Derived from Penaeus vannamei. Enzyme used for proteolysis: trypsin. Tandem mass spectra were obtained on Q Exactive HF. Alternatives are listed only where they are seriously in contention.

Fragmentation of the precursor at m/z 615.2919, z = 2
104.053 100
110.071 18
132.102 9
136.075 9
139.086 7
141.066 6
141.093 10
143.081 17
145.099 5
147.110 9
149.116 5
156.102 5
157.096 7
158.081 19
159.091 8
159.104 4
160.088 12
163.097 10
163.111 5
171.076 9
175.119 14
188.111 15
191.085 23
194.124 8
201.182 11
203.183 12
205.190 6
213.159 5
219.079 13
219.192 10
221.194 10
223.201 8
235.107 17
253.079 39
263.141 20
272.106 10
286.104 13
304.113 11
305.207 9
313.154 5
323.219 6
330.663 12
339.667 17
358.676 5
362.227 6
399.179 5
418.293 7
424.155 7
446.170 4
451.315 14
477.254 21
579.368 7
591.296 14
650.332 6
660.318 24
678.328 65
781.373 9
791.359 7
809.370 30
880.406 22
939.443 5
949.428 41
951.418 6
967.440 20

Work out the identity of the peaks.
y1 = 132.10; y2 = 263.14; b1 = 362.23; b2 = 477.25; b3 = 591.30; b4 = 678.33; b5 = 809.37; b6 = 880.41; b7 = 967.44; b4-H2O = 660.32; b5-H2O = 791.36; b7-H2O = 949.43; a4 = 650.33; a5 = 781.37; a7 = 939.44; int. SM-CO = 191.09; int. SM = 219.08; imm. M = 104.05

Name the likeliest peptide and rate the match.
(itraq8)-GDNSMASML
P(correct): 0.99